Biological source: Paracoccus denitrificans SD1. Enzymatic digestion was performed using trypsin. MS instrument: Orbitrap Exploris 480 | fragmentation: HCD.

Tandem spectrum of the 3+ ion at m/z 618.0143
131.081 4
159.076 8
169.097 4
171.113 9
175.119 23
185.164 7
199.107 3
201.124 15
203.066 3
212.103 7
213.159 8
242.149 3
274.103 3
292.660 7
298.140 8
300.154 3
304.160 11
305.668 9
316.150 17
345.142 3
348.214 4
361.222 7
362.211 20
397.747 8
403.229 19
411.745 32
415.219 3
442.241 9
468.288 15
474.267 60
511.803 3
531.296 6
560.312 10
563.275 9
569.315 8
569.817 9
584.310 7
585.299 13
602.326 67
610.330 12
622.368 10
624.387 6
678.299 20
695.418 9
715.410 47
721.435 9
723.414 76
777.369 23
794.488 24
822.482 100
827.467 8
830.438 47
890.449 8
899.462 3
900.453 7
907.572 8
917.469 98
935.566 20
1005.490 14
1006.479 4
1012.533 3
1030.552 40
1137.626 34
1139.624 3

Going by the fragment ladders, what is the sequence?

The neutral mass of the precursor (m/z 618.0143, 3+) is 1851.021 Da.

From a start of water plus a proton (19.018), the y ions read from the C-terminal end:
y1 175.119: +156.101 = R
y2 304.160: +129.041 = E
y3 403.229: +99.069 = V
y4 474.267: +71.038 = A
y5 602.326: +128.059 = Q
y6 715.410: +113.084 = L/I
y7 830.438: +115.028 = D
y8 917.469: +87.031 = S
y9 1030.552: +113.083 = L/I
Subtracting the last y ion from MH+: 821.48 = a gap (residues unknown)

b-ion ladder, read starting at the N-terminus, from a single proton (1.007):
b2 199.107: +198.100 = possibly P + T
b4 442.241: +243.134 = possibly D + K, or R + S
b6 610.330: +168.089 = possibly A + P
b7 723.414: +113.084 = L/I
b8 822.482: +99.068 = V
b9 935.566: +113.084 = L/I
b11 1137.626: +202.060 = possibly A + M, or C + V, or D + S

These singly charged ions give only part of the sequence: <gap 198.100><gap 243.134><gap 168.089>LVLSDLQAVER. Mass does not tell L from I, so L stands for either.

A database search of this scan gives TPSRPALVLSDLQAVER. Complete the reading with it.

198.100: TP, 198.100 by calculation
243.134: SR, 243.133 by calculation
168.089: PA, 168.090 by calculation
Total: 1851.021 Da calculated, 1851.021 Da from the precursor.

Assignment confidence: high
Identified fragments:
* 169.10 = internal PA
* 171.11 = a(2)
* 175.12 = y(1)
* 185.16 = internal LV-28
* 199.11 = b(2)
* 201.12 = internal LS
* 203.07 = internal SD
* 213.16 = internal LV
* 242.15 = internal LQ
* 292.66 = y(5)-18^2
* 298.14 = internal LSD-18
* 300.15 = internal AVE
* 304.16 = y(2)
* 305.67 = b(6)^2
* 316.15 = internal LSD
* 362.21 = b(7)^2
* 403.23 = y(3)
* 411.75 = b(8)^2
* 415.22 = internal VLSD
* 442.24 = b(4)
* 468.29 = b(9)^2
* 474.27 = y(4)
* 511.80 = b(10)^2
* 560.31 = b(11)-18^2
* 569.32 = b(11)^2
* 569.82 = b(11)^2 isotope
* 584.31 = y(5)-18
* 585.30 = y(5)-17
* 602.33 = y(5)
* 610.33 = b(6)
* 622.37 = internal PSRPAL
* 695.42 = a(7)
* 715.41 = y(6)
* 723.41 = b(7)
* 794.49 = a(8)
* 822.48 = b(8)
* 827.47 = y(15)^2
* 830.44 = y(7)
* 899.46 = y(8)-18
* 907.57 = a(9)
* 917.47 = y(8)
* 935.57 = b(9)
* 1012.53 = y(9)-18
* 1030.55 = y(9)
* 1137.63 = b(11)